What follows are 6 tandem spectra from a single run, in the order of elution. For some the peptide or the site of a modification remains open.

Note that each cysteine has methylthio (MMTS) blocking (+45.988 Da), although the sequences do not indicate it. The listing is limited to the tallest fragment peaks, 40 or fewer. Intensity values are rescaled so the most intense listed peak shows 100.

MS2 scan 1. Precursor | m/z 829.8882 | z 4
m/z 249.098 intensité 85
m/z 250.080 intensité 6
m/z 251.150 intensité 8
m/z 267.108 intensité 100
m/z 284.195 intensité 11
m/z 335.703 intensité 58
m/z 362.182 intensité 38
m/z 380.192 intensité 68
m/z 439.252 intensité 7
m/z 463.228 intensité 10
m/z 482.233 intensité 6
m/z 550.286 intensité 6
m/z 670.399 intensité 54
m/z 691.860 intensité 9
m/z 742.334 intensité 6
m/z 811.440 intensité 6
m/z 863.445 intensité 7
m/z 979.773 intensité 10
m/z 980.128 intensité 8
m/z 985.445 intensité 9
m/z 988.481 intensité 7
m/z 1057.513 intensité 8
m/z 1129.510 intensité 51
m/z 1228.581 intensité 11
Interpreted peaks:
| m/z | ion |
|---|---|
| 670.399 | y5 |
| 335.703 | y5^2 |
| 691.860 | y11^2 |
| 988.481 | y16^2 |
| 267.108 | b2 +EH |
| 380.192 | b3 +L |
| 249.098 | b2-18 |
| 362.182 | b3-18 |
| 463.228 | b4-18 |
| 251.150 | int. HL |
Sequence: EHLTEGGNM(+15.99)AFHNHLNDFAHIEDPLERR selected as M+1 - weak; else EHLTEGGNM(+15.99)AFHN(+0.98)HLNDFAHIEDPLERR - very weak; else EHLTEGGNM(+15.99)AFHNHLN(+0.98)DFAHIEDPLERR - very weak
Either deamidation, or the instrument picked a heavier isotope.
Measured neutral mass: 3315.524 Da (M+1 peak)

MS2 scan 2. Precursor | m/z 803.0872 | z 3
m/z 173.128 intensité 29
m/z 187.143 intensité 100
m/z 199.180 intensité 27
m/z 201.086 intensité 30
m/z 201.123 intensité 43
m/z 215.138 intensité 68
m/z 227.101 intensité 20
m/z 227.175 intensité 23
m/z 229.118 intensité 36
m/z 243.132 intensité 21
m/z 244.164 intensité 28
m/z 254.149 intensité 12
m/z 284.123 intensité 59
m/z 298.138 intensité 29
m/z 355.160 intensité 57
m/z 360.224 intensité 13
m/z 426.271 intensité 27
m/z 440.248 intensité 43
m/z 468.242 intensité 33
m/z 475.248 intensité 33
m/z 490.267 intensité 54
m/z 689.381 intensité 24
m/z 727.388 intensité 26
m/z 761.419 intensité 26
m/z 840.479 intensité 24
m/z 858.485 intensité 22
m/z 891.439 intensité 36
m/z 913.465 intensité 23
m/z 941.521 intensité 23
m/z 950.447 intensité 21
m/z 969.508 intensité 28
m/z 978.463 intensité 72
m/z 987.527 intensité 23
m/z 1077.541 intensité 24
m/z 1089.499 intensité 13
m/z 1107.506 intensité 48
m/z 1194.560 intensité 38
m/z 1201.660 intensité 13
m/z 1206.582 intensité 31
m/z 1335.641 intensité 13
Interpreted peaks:
| m/z | ion |
|---|---|
| 490.267 | y4 |
| 761.419 | y7 +GTL |
| 969.508 | y17^2 |
| 284.123 | b3 +GPE |
| 355.160 | b4 +A |
| 468.242 | b5 +I |
| 426.271 | y4-64 |
| 440.248 | a5 |
Sequence: GPEAIILTGTFDDWKGTLPM(+15.99)VK selected as M+2 - weak
Measured neutral mass: 2406.240 Da (M+2 peak)

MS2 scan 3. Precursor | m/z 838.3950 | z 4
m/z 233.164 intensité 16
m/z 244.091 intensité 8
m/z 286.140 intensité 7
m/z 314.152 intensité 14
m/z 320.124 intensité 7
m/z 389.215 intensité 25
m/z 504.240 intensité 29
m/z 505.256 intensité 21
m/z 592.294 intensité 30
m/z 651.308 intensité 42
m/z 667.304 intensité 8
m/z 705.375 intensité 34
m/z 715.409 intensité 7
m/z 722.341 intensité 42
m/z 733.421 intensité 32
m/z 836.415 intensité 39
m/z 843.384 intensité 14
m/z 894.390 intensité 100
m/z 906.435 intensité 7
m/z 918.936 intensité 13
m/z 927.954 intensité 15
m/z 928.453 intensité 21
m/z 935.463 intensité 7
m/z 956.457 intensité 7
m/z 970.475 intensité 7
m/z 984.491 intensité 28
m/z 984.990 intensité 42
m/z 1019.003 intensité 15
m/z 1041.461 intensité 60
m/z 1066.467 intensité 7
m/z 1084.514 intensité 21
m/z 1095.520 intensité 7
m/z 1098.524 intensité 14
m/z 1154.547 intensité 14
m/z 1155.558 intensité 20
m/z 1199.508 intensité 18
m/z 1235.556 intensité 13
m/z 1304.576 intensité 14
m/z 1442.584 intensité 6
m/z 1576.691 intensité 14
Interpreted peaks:
| m/z | ion |
|---|---|
| 389.215 | y3 +VDR |
| 504.240 | y4 +D |
| 651.308 | y5 +F |
| 722.341 | y6 +A |
| 894.390 | y8 +GD |
| 1041.461 | y9 +F |
| 1154.547 | y10 +I |
| 244.091 | int. GDA |
| 320.124 | int. FGD |
| 1155.558 | y10 iso1 |
Sequence: RFSGSLKLPNCPRPN(+0.98)MSICIFGDAFDVDR selected as M+2 - very weak; else RFSGSLKLPNCPRPNMSICIFGDAFDVDR selected as M+3 - very weak; else RFSGSLKLPN(+0.98)CPRPNMSICIFGDAFDVDR selected as M+2 - very weak
Either deamidation, or the instrument picked a heavier isotope.
Measured neutral mass: 3349.551 Da (M+2 peak)

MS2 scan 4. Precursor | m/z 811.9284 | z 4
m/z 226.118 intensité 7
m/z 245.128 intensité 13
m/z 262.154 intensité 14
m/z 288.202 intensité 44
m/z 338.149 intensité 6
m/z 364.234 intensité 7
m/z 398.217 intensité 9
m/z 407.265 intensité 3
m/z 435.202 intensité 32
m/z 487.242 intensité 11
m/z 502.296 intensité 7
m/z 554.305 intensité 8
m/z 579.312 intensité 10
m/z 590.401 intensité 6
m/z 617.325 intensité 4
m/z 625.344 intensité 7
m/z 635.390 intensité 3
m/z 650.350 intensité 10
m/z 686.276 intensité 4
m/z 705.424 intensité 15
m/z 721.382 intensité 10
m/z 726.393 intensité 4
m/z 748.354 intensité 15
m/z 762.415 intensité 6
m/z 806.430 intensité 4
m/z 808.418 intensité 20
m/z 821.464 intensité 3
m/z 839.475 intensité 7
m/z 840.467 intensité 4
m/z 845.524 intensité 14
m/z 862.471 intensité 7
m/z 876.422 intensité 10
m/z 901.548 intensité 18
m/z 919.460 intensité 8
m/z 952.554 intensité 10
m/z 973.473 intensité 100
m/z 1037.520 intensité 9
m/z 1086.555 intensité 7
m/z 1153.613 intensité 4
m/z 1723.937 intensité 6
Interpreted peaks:
| m/z | ion |
|---|---|
| 407.265 | y3 +FLK |
| 579.312 | y5 +GD |
| 650.350 | y6 +A |
| 721.382 | y7 +A |
| 808.418 | y8 +S |
| 1037.520 | y10 +TQ |
| 686.276 | y13-17^2 |
Sequence: KQNLVPKLIHLLDPVFDSCTQSAAGDFLK selected as M+1 - weak
Measured neutral mass: 3243.684 Da (M+1 peak)

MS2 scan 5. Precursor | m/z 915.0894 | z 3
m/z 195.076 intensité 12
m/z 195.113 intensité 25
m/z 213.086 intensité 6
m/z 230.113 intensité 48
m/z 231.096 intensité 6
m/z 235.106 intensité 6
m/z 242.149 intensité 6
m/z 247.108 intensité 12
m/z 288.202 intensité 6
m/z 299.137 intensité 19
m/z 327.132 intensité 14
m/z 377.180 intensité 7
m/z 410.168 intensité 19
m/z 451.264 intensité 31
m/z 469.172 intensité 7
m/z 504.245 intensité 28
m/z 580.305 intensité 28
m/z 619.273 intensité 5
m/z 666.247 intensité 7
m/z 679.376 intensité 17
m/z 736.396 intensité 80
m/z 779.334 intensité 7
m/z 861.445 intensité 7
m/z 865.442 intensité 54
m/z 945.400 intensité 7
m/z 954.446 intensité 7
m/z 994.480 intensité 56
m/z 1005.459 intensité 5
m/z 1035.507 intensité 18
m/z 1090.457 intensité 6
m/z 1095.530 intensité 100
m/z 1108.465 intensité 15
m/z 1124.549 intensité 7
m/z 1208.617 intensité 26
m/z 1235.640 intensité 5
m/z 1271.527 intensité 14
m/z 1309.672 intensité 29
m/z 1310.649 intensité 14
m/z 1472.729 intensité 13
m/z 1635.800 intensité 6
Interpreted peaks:
| m/z | ion |
|---|---|
| 288.202 | y2 +LR |
| 451.264 | y3 +Y |
| 580.305 | y4 +E |
| 679.376 | y5 +V |
| 736.396 | y6 +G |
| 865.442 | y7 +E |
| 994.480 | y8 +E |
| 1095.530 | y9 +T |
| 1208.617 | y10 +L |
| 1309.672 | y11 +T |
| 1472.729 | y12 +Y |
| 1635.800 | y13 +Y |
| 230.113 | b2 +TQ |
| 377.180 | b3 +F |
| 945.400 | b7 |
| 1108.465 | b8 +Y |
| 1271.527 | b9 +Y |
| 213.086 | b2-17 |
| 1090.457 | b8-18 |
| 231.096 | int. TE |
| 235.106 | int. FS |
| 299.137 | int. YY-28 |
| 327.132 | int. YY |
Sequence: TQFSW(+3.99)QYYYYTLTEEGVEYLR - strong
Precursor mass error: -0.9 ppm; Intensity explained: 76%; Measured neutral mass: 2742.246 Da

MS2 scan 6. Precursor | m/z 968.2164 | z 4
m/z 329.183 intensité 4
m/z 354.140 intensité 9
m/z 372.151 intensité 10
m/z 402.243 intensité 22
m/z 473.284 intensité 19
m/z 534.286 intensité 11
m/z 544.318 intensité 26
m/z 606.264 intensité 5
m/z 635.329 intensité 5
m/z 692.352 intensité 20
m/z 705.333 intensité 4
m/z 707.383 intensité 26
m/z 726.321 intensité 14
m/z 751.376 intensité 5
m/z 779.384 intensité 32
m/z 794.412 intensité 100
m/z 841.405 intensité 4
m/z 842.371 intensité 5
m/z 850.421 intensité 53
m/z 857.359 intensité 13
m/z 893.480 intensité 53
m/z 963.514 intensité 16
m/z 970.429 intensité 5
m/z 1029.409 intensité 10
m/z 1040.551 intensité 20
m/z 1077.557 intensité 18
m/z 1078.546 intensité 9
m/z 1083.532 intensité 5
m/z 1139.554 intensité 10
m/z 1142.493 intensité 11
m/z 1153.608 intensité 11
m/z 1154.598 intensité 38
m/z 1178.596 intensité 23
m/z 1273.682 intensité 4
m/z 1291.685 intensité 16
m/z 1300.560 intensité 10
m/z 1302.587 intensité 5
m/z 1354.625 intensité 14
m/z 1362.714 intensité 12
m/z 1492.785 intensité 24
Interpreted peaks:
| m/z | ion |
|---|---|
| 402.243 | y4 |
| 473.284 | y5 +A |
| 544.318 | y6 +A |
| 707.383 | y7 +Y |
| 794.412 | y8 +S |
| 893.480 | y9 +V |
| 1040.551 | y10 +F |
| 1154.598 | y11 +N |
| 726.321 | b7 |
| 857.359 | b8 +M |
| 1029.409 | b10 +N(+0.98)G |
| 1142.493 | b11 +I |
| 1300.560 | b13 +SA |
| 1139.554 | y21-17^2 |
| 606.264 | b12-18^2 |
| 329.183 | int. GISA |
Sequence: EHAM(+15.99)GAIMN(+0.98)GISAFGANYKPYGGTFLNFVSYAAGAVR - moderate; else EH(+15.99)AMGAIMN(+0.98)GISAFGANYKPYGGTFLNFVSYAAGAVR - very weak
The peaks do not settle the modification site.
Measured neutral mass: 3868.836 Da

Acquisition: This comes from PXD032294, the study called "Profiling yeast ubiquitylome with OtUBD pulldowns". Sample from Saccharomyces cerevisiae. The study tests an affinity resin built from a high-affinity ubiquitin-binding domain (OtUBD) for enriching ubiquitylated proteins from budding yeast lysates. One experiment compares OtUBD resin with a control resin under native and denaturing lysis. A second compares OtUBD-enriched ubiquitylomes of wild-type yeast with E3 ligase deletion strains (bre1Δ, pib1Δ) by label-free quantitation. Experimental condition: material: whole cell lysate, affinity pulldown eluate; medium: YPD; time: mid-exponential phase. The sample was digested using trypsin. Instrument = Q Exactive.